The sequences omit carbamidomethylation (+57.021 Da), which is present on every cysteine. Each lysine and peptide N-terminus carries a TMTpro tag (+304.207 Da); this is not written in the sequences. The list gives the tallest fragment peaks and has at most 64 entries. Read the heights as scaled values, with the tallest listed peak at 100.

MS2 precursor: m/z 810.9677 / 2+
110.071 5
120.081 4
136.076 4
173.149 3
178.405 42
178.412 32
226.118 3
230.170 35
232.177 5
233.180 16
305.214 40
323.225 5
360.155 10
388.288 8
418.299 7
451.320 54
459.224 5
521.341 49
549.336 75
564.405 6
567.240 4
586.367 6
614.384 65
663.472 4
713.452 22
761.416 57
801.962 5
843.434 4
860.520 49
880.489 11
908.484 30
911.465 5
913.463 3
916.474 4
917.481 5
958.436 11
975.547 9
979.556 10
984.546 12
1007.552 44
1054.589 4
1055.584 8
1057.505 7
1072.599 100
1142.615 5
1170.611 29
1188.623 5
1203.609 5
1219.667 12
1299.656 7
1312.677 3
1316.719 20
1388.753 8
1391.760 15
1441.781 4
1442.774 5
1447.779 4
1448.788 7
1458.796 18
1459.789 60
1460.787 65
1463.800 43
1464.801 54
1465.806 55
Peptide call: PFPDFVYK
Conf.: 99%
PTMs: only the fixed ones | Chemical formula: C68[13C]14H119N11[15N]4O18 | Matched intensity: 53% | Bond coverage: 7 of 7 | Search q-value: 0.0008 | Neutral mass: 1619.921 Da
Assignments: 451.320: y1 +K; 614.384: y2 +Y; 713.452: y3 +V; 860.520: y4 +F; 975.547: y5 +D; 1072.599: y6 +P; 1219.667: y7 +F; 549.336: b2 +PF; 761.416: b4 +PD; 908.484: b5 +F; 1007.552: b6 +V; 1170.611: b7 +Y; 1054.589: y6-H2O; 521.341: a2; 880.489: a5; 979.556: a6; 1142.615: a7; 801.962: precursor-H2O++; 360.155: int FPD; 459.224: int PDFV; 120.081: F immonium; 136.076: Y immonium; 305.214: tag ion

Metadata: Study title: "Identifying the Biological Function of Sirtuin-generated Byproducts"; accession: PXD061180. Derived from Homo sapiens. Recorded for this sample: strain: HCT116; material: cell lysate; extract: soluble fraction after 48-58 °C heat gradient; multiplexed treatments: water control, O-acetyl-ADP-ribose, ADP-ribose, nicotinamide, NAD, AMP (1 mM each). Protease for the digest: trypsin. Which instrument and fragmentation? Orbitrap Fusion Lumos and HCD.